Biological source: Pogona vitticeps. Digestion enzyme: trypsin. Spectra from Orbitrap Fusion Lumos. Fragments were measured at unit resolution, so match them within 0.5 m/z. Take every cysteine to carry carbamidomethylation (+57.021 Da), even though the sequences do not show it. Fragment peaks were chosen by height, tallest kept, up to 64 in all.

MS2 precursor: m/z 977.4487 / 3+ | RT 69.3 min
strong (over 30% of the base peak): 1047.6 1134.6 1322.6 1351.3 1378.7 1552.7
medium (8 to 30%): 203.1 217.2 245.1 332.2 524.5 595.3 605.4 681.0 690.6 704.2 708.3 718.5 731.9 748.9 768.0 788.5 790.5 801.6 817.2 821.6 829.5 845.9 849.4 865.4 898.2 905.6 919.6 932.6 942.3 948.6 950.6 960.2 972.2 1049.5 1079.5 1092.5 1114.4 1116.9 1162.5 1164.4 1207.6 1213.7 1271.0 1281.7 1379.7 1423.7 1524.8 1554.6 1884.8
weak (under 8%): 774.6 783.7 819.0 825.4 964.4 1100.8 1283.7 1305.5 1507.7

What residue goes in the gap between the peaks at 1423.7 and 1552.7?
The gap is 129.0, which matches glutamate (E), residue mass 129.0.

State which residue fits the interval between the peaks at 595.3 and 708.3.
The residue mass of leucine or isoleucine (L/I) is 113.1, which matches the gap of 113.0.

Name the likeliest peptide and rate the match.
{"MVCDVVSRMEDTEPFSPELLSAMMR": "99%"}

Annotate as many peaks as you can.
203.1 = a2, 524.5 = y9++, 595.3 = y5, 605.4 = b5, 681.0 = y12-H2O++, 708.3 = y6, 768.0 = b13-H2O++, 821.6 = y7, 825.4 = b14++, 932.6 = y8-H2O, 942.3 = b16++, 950.6 = y8, 1047.6 = y9, 1114.4 = y19++, 1134.6 = y10, 1207.6 = b10, 1271.0 = y22++, 1281.7 = y11, 1305.5 = b11-NH3, 1322.6 = b11, 1378.7 = y12 or b24++, 1423.7 = b12, 1507.7 = y13, 1552.7 = b13

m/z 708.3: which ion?
m/z 708.3 corresponds to y6, i.e. the last 6 residues (LSAMMR), charge 1+.